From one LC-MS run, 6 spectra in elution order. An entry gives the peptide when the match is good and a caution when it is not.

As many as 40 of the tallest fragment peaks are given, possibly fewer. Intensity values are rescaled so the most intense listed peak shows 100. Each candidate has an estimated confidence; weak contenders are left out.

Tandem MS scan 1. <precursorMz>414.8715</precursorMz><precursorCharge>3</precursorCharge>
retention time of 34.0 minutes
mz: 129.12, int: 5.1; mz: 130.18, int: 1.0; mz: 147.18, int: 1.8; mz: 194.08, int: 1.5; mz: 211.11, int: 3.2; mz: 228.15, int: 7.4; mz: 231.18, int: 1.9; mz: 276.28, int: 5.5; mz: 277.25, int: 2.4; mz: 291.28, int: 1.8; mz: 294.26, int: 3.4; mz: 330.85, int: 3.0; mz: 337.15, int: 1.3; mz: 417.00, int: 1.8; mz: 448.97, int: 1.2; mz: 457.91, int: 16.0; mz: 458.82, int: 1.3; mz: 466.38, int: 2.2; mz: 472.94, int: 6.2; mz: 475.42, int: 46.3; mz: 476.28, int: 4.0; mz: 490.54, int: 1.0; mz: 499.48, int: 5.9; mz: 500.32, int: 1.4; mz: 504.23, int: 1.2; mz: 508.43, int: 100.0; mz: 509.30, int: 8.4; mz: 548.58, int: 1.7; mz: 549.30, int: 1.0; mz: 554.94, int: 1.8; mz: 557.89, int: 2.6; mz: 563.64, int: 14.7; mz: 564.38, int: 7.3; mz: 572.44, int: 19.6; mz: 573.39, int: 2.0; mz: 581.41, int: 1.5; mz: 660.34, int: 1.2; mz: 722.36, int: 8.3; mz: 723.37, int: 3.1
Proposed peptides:
- VQAFHH(cam)GDFK | moderate
- VQAFHHGD(cam)FK | very weak
Same sequence; the site is what is uncertain.
Peak assignments (best match):
508.43 → y8²⁺
475.42 → b8²⁺
572.44 → y9²⁺
563.64 → y9-H2O²⁺ or y9-NH3²⁺
228.15 → b2
472.94 → y7²⁺
499.48 → y8-H2O²⁺
276.28 → y2-H2O
129.12 → y1-H2O
294.26 → y2
211.11 → b2-NH3
330.85 → y5²⁺
466.38 → y4

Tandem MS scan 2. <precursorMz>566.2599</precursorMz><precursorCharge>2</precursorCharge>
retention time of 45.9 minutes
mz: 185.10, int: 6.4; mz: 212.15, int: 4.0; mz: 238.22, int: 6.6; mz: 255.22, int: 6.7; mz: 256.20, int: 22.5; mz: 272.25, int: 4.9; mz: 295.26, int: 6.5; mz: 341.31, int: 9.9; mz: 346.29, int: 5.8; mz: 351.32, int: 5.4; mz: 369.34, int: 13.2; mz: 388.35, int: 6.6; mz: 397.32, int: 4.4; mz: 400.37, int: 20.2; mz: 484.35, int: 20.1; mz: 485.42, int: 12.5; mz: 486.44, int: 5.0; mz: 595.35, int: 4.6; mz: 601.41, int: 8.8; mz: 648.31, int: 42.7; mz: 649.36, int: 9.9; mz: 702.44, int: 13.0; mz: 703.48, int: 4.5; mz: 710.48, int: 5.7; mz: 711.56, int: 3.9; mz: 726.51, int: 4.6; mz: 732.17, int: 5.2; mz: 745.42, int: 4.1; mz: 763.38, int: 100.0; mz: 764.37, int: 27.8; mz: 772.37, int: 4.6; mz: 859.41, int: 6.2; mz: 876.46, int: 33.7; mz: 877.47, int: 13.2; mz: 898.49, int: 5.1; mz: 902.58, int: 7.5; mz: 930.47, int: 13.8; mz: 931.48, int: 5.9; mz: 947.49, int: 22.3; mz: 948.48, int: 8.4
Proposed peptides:
- SPALDSC(cam)PQ(deam)R | weak
Peak assignments:
763.38 → y6
648.31 → y5
876.46 → y7
764.37 → y6 iso1
256.20 → b3
947.49 → y8
484.35 → b5
930.47 → y8-NH3
369.34 → b4
877.47 → y7 iso1
341.31 → a4
649.36 → y5 iso1
948.48 → y8 iso1
238.22 → b3-H2O
185.10 → b2
859.41 → y7-NH3
931.48 → y8-NH3 iso1
351.32 → b4-H2O
745.42 → y6-H2O

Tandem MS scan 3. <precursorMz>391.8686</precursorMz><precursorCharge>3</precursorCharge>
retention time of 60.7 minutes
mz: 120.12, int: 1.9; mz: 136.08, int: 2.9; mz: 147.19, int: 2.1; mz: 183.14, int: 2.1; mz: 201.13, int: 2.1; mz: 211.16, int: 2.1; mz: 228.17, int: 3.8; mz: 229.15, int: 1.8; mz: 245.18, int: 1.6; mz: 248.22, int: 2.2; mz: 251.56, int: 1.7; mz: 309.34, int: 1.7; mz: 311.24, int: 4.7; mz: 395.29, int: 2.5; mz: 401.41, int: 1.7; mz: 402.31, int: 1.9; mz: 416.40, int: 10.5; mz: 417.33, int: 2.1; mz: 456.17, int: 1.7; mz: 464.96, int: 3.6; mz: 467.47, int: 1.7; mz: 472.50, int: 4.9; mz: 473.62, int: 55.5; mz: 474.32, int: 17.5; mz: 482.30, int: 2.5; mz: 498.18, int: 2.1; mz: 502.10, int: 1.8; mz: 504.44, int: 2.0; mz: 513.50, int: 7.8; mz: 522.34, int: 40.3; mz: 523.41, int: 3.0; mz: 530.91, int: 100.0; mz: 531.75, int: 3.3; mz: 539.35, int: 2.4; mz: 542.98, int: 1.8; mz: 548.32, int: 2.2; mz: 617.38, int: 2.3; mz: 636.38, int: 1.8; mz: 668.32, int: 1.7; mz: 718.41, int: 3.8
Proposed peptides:
- INDLTN(deam)HFAK | very strong
Peak assignments:
530.91 → y9²⁺
473.62 → y8²⁺
416.40 → y7²⁺
718.41 → y6
228.17 → b2
539.35 → b5-H2O
617.38 → y5
147.19 → y1
211.16 → b2-NH3
183.14 → y3²⁺

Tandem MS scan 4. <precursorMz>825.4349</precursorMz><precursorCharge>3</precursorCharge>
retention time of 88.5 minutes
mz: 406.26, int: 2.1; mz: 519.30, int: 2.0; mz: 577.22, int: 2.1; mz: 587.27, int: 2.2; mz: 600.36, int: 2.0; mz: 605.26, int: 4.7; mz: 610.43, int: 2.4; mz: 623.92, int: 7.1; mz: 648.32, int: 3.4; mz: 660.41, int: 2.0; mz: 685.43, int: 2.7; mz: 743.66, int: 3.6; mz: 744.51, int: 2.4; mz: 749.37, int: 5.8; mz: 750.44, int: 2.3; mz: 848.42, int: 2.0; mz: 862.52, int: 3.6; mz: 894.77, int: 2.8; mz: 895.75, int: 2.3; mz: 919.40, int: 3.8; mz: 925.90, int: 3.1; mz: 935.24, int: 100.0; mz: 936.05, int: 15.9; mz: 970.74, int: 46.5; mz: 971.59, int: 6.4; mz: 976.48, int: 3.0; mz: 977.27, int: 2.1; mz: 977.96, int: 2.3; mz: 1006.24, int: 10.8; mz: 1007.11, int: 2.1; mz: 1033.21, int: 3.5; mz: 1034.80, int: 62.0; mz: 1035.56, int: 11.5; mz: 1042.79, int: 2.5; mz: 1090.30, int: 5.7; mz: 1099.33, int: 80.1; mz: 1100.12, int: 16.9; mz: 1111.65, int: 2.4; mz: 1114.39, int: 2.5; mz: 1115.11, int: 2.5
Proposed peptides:
- LYEGAAPTAIEASPSK(cm)SAPVISEK | very weak
Peak assignments:
935.24 → y18²⁺
1099.33 → y22²⁺
1034.80 → y21²⁺
970.74 → y19²⁺
1006.24 → y20²⁺
605.26 → b6
587.27 → b6-H2O
406.26 → b3

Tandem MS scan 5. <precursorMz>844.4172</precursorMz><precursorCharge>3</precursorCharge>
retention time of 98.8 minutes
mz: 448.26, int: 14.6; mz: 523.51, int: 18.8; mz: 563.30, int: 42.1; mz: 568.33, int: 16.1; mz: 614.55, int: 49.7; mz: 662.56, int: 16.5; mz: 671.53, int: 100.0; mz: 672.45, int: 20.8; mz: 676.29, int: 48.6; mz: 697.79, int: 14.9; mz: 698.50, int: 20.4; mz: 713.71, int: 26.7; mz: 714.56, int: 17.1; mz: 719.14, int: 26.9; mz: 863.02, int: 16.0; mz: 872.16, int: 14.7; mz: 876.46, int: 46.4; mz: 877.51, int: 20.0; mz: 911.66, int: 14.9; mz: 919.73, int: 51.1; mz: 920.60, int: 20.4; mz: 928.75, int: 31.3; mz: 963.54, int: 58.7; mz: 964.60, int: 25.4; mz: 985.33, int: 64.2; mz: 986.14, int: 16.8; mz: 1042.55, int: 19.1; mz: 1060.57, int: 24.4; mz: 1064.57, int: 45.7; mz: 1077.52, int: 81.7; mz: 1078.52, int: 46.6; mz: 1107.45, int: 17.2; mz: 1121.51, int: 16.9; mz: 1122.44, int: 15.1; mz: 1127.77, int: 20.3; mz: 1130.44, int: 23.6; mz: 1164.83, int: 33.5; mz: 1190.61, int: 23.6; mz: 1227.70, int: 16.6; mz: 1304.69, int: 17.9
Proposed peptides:
- SK(cam)PLHDESIYNLNSSLLDEDGK | weak
- SKPLH(cam)DESIYNLNSSLLDEDGK | very weak
Same sequence; the site is what is uncertain.
Peak assignments (best match):
671.53 → b11²⁺
1077.52 → y10
985.33 → b17²⁺
963.54 → y9
614.55 → b10²⁺
676.29 → y6
1078.52 → y10 iso1
876.46 → y8
1064.57 → b9
563.30 → y5
1164.83 → b20²⁺
928.75 → b16²⁺
964.60 → y9 iso1
1060.57 → y10-NH3
1190.61 → y11
1130.44 → y20²⁺
877.51 → y8 iso1
1042.55 → b18²⁺
1304.69 → y12
1107.45 → b19²⁺
1227.70 → b10
662.56 → b11-H2O²⁺
863.02 → b15-H2O²⁺
872.16 → b15²⁺
448.26 → y4

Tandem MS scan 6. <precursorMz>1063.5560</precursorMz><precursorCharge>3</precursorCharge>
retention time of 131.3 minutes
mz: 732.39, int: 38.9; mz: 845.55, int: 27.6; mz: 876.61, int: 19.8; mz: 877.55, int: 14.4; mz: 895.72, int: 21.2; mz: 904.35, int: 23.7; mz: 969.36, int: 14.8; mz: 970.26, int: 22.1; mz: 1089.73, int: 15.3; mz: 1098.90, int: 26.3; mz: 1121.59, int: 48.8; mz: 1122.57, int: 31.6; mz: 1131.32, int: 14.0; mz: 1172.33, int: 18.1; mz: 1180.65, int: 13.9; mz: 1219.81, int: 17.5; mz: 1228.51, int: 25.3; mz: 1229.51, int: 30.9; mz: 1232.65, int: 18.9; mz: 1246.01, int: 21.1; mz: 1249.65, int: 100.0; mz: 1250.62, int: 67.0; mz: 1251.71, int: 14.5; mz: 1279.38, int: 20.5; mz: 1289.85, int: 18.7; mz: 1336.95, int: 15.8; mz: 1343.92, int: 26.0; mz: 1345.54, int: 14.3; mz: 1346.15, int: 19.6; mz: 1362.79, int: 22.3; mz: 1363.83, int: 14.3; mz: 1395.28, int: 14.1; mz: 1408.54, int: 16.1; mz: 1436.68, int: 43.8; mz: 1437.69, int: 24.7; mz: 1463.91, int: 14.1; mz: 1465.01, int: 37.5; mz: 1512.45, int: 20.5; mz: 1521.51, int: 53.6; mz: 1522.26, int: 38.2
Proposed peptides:
- IDAVVISTQHADSVSNSTIQEFITEELIK selected as M+1 | moderate
- IDAVVISTQ(deam)HADSVSNSTIQEFITEELIK | very weak
Peak assignments (best match):
1249.65 → y10
1521.51 → b28²⁺
1121.59 → y9
1436.68 → b14
732.39 → y6
1465.01 → b27²⁺
1122.57 → y9 iso1
845.55 → y7
1098.90 → b21²⁺
1343.92 → b25²⁺
1228.51 → b23²⁺
1437.69 → b14 iso1
1362.79 → y11
970.26 → b19²⁺
1246.01 → y22²⁺
1512.45 → b28-H2O²⁺
1279.38 → b24²⁺
876.61 → y15²⁺
1346.15 → y24²⁺
1232.65 → b12-H2O or y10-NH3
1172.33 → b22²⁺
1219.81 → b23-H2O²⁺
1408.54 → b26²⁺
1089.73 → b21-H2O²⁺
1363.83 → y11 iso1
1395.28 → y25²⁺
1463.91 → y12
1131.32 → y20²⁺

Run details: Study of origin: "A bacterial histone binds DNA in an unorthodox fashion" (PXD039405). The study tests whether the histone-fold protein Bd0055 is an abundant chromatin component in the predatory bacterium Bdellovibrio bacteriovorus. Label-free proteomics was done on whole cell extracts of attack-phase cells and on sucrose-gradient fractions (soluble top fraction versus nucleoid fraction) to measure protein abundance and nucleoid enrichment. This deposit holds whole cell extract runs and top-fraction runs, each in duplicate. Sample details: organism: Bdellovibrio bacteriovorus; material: cells; extract: sucrose gradient top fraction (soluble cytosolic proteins); method: LTQ Orbitrap Velos, CID, 120 min stepped gradient. The proteins had been digested by trypsin. Fragmented by CID. Low-resolution MS/MS; allow 0.5 m/z on fragment masses.